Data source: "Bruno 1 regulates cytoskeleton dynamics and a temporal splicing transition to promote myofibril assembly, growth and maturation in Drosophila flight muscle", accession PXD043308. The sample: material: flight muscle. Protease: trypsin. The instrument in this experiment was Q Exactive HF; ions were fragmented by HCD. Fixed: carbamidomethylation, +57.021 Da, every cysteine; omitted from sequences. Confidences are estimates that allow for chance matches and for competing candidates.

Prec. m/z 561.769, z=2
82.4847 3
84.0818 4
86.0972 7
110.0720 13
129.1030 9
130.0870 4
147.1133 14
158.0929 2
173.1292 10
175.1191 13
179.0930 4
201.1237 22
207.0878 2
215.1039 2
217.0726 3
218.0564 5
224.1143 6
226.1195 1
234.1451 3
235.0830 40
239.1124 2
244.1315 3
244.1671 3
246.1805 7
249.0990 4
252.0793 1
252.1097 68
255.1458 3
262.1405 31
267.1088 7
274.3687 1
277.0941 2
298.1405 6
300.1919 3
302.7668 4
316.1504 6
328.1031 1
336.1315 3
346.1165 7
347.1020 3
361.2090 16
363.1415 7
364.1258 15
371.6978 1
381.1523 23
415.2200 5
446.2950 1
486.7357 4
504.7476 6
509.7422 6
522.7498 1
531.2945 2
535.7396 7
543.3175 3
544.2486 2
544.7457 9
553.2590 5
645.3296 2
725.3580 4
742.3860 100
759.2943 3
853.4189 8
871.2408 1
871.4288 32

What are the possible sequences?
NHEPNNLER, 99%

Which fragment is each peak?
175.1191 is y1, 531.2945 is y4, 645.3296 is y5, 742.3860 is y6, 371.6978 is y6(2+), 871.4288 is y7, 504.7476 is y8(2+), 252.1097 is b2, 381.1523 is b3, 158.0929 is y1-NH3, 725.3580 is y6-NH3, 853.4189 is y7-H2O, 235.0830 is b2-NH3, 363.1415 is b3-H2O, 364.1258 is b3-NH3, 224.1143 is a2, 553.2590 is p-NH3(2+), 239.1124 is int HE-CO, 249.0990 is int HE-H2O, 267.1088 is int HE, 86.0972 is imm L/I, 110.0720 is imm H

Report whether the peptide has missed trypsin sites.
Count: 0.